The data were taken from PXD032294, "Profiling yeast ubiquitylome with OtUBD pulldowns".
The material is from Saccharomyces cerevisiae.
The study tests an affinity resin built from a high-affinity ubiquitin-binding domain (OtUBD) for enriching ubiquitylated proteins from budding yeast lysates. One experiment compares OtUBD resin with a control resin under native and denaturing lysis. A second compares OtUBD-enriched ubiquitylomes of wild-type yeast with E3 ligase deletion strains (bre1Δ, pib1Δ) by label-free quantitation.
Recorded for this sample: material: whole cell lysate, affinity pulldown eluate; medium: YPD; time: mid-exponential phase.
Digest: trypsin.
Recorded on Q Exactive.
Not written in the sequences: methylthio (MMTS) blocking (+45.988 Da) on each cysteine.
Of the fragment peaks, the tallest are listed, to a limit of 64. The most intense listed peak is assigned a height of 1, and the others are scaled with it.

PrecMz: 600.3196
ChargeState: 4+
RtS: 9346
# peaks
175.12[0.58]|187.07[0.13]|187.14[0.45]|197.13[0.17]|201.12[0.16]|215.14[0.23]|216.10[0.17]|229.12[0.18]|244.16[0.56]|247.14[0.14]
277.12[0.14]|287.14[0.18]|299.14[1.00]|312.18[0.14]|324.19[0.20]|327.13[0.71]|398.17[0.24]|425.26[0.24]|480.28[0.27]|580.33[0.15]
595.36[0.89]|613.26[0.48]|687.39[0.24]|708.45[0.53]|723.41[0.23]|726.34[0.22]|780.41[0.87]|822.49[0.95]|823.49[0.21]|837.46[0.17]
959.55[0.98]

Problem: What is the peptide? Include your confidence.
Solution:
* YYASQIIDAVDSLHNIGIIHR, 0.99

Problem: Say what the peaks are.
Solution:
175.12	y1
187.07	internal-DA
201.12	internal-SL
216.10	internal-SQ
229.12	internal-ID
287.14	internal-ASQ
299.14	a2
312.18	y2
327.13	b2
398.17	b3
425.26	y3
480.28	y8++
580.33	y10++
595.36	y5
613.26	b5
687.39	y12++
708.45	y6
726.34	b6
780.41	y14++
822.49	y7
959.55	y8